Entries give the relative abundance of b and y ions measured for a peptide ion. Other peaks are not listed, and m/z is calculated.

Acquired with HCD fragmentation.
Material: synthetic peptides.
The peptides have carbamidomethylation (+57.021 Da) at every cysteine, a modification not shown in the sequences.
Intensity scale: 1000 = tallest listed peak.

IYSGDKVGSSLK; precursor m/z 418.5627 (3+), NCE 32
(147.113, 441) <y1+>
(260.197, 116) <y2+>
(277.155, 83) <b2+>
(347.229, 60) <y3+>
(359.727, 84) <y7++>
(382.203, 48) <b7++>
(417.240, 67) <y8++>
(434.261, 64) <y4+>
(445.751, 224) <y9++>
(489.267, 1000) <y10++>
(491.282, 580) <y5+>
(570.798, 427) <y11++>
(590.351, 459) <y6+>
(718.446, 145) <y7+>
(833.473, 72) <y8+>
(890.494, 166) <y9+>
(977.526, 135) <y10+>

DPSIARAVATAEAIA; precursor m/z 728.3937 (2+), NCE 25
(203.139, 214) <y2+>
(213.087, 35) <b2+>
(274.176, 47) <y3+>
(491.769, 84) <b10++>
(527.288, 83) <b11++>
(591.809, 924) <b12++>
(627.328, 1000) <b13++>
(683.870, 142) <b14++>
(810.447, 163) <b8+>
(881.484, 126) <b9+>
(982.532, 87) <b10+>
(1053.569, 74) <b11+>
(1182.611, 99) <b12+>
(1253.648, 353) <b13+>

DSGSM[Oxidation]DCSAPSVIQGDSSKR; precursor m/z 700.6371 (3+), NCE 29
(175.119, 235) <y1+>
(203.066, 188) <b2+>
(260.088, 54) <b3+>
(325.167, 51) <y6++>
(347.120, 113) <b4+>
(389.196, 201) <y7++>
(445.738, 283) <y8++>
(477.278, 181) <y4+>
(495.272, 85) <y9++>
(587.315, 1000) <y11++>
(592.305, 86) <y5+>
(622.833, 372) <y12++>
(649.326, 833) <y6+>
(666.349, 400) <y13++>
(746.365, 415) <y14++>
(777.385, 709) <y7+>
(803.878, 691) <y15++>
(877.396, 281) <y16++>
(890.469, 496) <y8+>
(920.912, 103) <y17++>
(927.282, 128) <b9+>
(949.423, 201) <y18++>
(1173.622, 353) <y11+>

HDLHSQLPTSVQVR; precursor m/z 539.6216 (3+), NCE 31
(175.119, 60) <y1+>
(252.122, 48) <b4++>
(253.093, 40) <b2+>
(295.638, 51) <b5++>
(359.667, 656) <b6++>
(366.177, 35) <b3+>
(393.727, 293) <y7++>
(416.209, 228) <b7++>
(450.269, 31) <y8++>
(464.735, 13) <b8++>
(501.314, 42) <y4+>
(503.236, 74) <b4+>
(588.346, 187) <y5+>
(590.268, 69) <b5+>
(689.394, 232) <y6+>
(718.327, 148) <b6+>
(740.399, 10) <y13++>
(786.447, 1000) <y7+>
(831.411, 142) <b7+>
(899.531, 85) <y8+>
(1114.621, 11) <y10+>

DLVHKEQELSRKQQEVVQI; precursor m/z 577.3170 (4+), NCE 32
(132.102, 565) <y1+>
(229.118, 343) <b2+>
(260.160, 107) <y2+>
(328.187, 55) <b3+>
(359.229, 11) <y3+>
(425.725, 19) <b7++>
(465.246, 92) <b4+>
(490.246, 52) <b8++>
(546.788, 60) <b9++>
(573.976, 254) <b14+++>
(593.341, 40) <b5+>
(616.990, 447) <b15+++>
(650.013, 1000) <b16+++>
(660.360, 30) <y16+++>
(668.354, 147) <b11++>
(683.036, 351) <b17+++>
(693.383, 22) <y17+++>
(722.383, 30) <b6+>
(725.722, 74) <b18+++>
(728.910, 16) <y12++>
(796.431, 30) <b13++>
(860.460, 158) <b14++>
(924.982, 136) <b15++>
(974.516, 162) <b16++>
(1024.050, 35) <b17++>

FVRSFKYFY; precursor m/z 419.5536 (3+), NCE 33
(182.081, 1000) <y1+>
(202.126, 77) <b3++>
(247.144, 159) <b2+>
(319.176, 18) <b5++>
(329.150, 481) <y2+>
(383.224, 228) <b6++>
(403.245, 106) <b3+>
(464.756, 667) <b7++>
(490.277, 199) <b4+>
(505.758, 192) <y7++>
(538.290, 127) <b8++>
(555.293, 491) <y8++>
(620.308, 73) <y4+>
(637.346, 271) <b5+>
(765.441, 598) <b6+>
(928.504, 143) <b7+>

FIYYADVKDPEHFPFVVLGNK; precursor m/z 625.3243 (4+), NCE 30
(147.113, 85) <y1+>
(261.156, 568) <y2+>
(261.160, 568) <b2+>
(318.177, 140) <y3+>
(424.223, 70) <b3+>
(431.261, 141) <y4+>
(437.263, 356) <y8++>
(493.570, 55) <b12+++>
(510.797, 111) <y9++>
(530.330, 162) <y5+>
(575.982, 93) <y15+++>
(579.327, 132) <y10++>
(629.398, 146) <y6+>
(638.004, 108) <y17+++>
(692.358, 577) <y18+++>
(692.375, 577) <y12++>
(739.851, 69) <b12++>
(746.713, 967) <y19+++>
(746.714, 967) <b19+++>
(749.888, 127) <y13++>
(776.466, 114) <y7+>
(784.407, 72) <y20+++>
(784.728, 159) <b20+++>
(813.936, 181) <y14++>
(863.470, 106) <y15++>
(873.519, 1000) <y8+>
(920.983, 183) <y16++>
(935.446, 40) <b15++>
(956.502, 543) <y17++>
(1020.588, 157) <y9+>
(1038.033, 176) <y18++>
(1383.742, 70) <y12+>

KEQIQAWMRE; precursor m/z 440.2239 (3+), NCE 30
(148.060, 298) <y1+>
(250.147, 10) <b4++>
(304.162, 144) <y2+>
(311.144, 71) <y4++>
(314.177, 98) <b5++>
(349.695, 27) <b6++>
(386.203, 416) <b3+>
(435.202, 704) <y3+>
(499.287, 518) <b4+>
(621.281, 857) <y4+>
(627.346, 125) <b5+>
(692.318, 1000) <y5+>
(698.383, 128) <b6+>
(820.377, 74) <y6+>
(884.462, 13) <b7+>

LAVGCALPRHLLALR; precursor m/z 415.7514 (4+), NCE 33
(175.119, 164) <y1+>
(185.128, 132) <b2+>
(284.197, 40) <b3+>
(288.203, 15) <y2+>
(359.240, 62) <y3+>
(361.737, 16) <y6++>
(439.788, 9) <y7++>
(440.596, 26) <y11+++>
(459.603, 4) <y12+++>
(472.324, 68) <y4+>
(488.314, 296) <y8++>
(492.626, 3) <y13+++>
(495.962, 9) <b14+++>
(501.249, 4) <b5+>
(544.856, 132) <y9++>
(580.375, 318) <y10++>
(585.408, 32) <y5+>
(660.390, 180) <y11++>
(688.901, 1000) <y12++>
(722.467, 60) <y6+>
(738.435, 31) <y13++>

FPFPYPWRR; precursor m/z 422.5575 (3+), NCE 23
(175.119, 18) <y1+>
(245.128, 176) <b2+>
(307.680, 18) <y4++>
(389.211, 22) <y5++>
(392.197, 35) <b3+>
(437.738, 729) <y6++>
(511.272, 838) <y7++>
(559.798, 1000) <y8++>
(614.352, 14) <y4+>
(652.313, 6) <b5+>
(874.468, 8) <y6+>

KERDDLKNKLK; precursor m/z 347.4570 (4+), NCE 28
(147.113, 933) <y1+>
(260.197, 566) <y2+>
(315.719, 312) <y5++>
(322.654, 601) <b5++>
(372.261, 715) <y6++>
(388.292, 451) <y3+>
(414.238, 464) <b10+++>
(420.242, 858) <y10+++>
(500.265, 334) <b8++>
(502.335, 1000) <y4+>
(630.430, 317) <y5+>
(644.300, 422) <b5+>

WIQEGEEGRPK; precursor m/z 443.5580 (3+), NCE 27
(147.113, 126) <y1+>
(229.148, 39) <y4++>
(244.166, 318) <y2+>
(293.669, 150) <y5++>
(300.171, 189) <b2+>
(386.701, 194) <y7++>
(428.229, 60) <b3+>
(451.222, 278) <y8++>
(457.288, 413) <y4+>
(515.252, 951) <y9++>
(557.272, 53) <b4+>
(571.794, 1000) <y10++>
(586.331, 393) <y5+>
(715.373, 82) <y6+>
(772.395, 350) <y7+>
(901.437, 245) <y8+>

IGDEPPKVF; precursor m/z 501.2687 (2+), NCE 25
(166.086, 208) <y1+>
(171.113, 150) <b2+>
(265.155, 71) <y2+>
(286.140, 210) <b3+>
(294.181, 46) <y5++>
(358.703, 7) <y6++>
(393.250, 13) <y3+>
(415.182, 281) <b4+>
(418.729, 56) <b8++>
(444.727, 6) <y8++>
(490.302, 104) <y4+>
(512.235, 39) <b5+>
(587.355, 1000) <y5+>
(609.288, 13) <b6+>
(716.398, 96) <y6+>
(737.383, 83) <b7+>
(831.425, 218) <y7+>
(836.451, 173) <b8+>
(888.446, 664) <y8+>

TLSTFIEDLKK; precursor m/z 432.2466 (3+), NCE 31
(147.113, 281) <y1+>
(194.650, 83) <y3++>
(215.139, 492) <b2+>
(275.208, 240) <y2+>
(373.226, 102) <y6++>
(388.292, 176) <y3+>
(446.761, 529) <y7++>
(497.284, 252) <y8++>
(503.319, 346) <y4+>
(540.800, 478) <y9++>
(632.361, 1000) <y5+>
(745.445, 876) <y6+>
(892.514, 862) <y7+>
(993.562, 92) <y8+>
(1080.594, 59) <y9+>